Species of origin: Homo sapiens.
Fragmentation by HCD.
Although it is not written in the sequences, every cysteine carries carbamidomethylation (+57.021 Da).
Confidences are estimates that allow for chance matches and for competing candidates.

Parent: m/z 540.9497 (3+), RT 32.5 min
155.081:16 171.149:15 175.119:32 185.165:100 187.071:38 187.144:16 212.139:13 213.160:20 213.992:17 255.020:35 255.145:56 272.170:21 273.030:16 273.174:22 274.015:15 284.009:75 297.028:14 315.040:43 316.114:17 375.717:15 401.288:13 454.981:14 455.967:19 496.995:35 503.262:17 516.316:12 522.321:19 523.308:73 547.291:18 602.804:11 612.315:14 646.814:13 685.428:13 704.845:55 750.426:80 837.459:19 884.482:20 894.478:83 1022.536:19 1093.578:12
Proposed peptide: VLGEEAQGSPHDIIR [confident]
Modifications: none
Elemental formula: C69H113N21O24
Calculated mass: 1619.8267 Da
Precursor error: +0.3 ppm
Explained intensity: 49%
Bonds covered: 9 of 14
Source protein: Methyltransferase-like protein 22 (METTL22, Q9BUU2)
Residues: 156-170
Species: Homo sapiens
Neutral mass: 1619.827 Da
Ion assignments: 175.119 [y1], 185.165 [a2], 187.071 [int. GE], 213.160 [b2], 316.114 [int. GEE], 375.717 [y6^2], 401.288 [y3], 503.262 [y9-17^2], 516.316 [y4], 547.291 [y10^2], 602.804 [y11-18^2], 704.845 [y13^2], 750.426 [y6], 837.459 [y7], 894.478 [y8], 1022.536 [y9], 1093.578 [y10]